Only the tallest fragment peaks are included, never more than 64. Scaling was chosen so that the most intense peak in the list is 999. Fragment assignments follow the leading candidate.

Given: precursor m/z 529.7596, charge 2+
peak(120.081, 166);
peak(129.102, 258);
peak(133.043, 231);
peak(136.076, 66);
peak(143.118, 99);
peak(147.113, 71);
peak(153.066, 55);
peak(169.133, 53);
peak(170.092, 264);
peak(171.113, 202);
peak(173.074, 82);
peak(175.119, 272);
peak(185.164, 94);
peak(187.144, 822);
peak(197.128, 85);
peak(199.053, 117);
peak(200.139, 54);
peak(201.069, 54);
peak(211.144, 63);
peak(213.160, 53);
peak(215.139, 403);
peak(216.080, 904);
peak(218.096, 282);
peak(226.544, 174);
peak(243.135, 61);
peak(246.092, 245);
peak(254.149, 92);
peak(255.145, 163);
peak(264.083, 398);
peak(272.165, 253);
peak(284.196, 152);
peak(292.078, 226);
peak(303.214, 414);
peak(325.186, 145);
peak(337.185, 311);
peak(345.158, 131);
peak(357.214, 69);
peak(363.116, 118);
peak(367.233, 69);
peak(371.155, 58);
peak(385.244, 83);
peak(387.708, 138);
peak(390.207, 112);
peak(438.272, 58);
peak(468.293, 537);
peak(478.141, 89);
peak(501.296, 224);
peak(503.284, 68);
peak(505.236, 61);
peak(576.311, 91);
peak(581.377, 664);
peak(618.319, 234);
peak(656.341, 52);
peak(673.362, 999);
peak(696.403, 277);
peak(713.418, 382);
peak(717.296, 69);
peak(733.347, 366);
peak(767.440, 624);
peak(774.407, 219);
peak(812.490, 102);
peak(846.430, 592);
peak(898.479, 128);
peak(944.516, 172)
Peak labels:
mz,ion
175.12,y1
468.29,y4
581.38,y5
696.40,y6
767.44,y7
898.48,y8
292.08,b2
363.12,b3
478.14,b4
255.15,y2-NH3
133.04,a1
264.08,a2
Match: C[+57.0215]MADLPVPR, probability 0.99
Theoretical neutral mass: 1057.5049 Da
Error: -0.2 ppm
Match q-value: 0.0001
Protein match: Uncharacterized protein (Ferpe_1990, H9UEU5)
Location: 321-329
Organism: Fervidobacterium pennivorans
Order taken from the database: P6-P8

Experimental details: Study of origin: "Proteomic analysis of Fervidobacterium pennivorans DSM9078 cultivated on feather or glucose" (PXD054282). Organism of origin: Fervidobacterium pennivorans DSM 9078. Sample details: strain: DSM 9078; genome: CP003260. Protein digestion was performed with trypsin. The spectra were recorded on Orbitrap Exploris 480.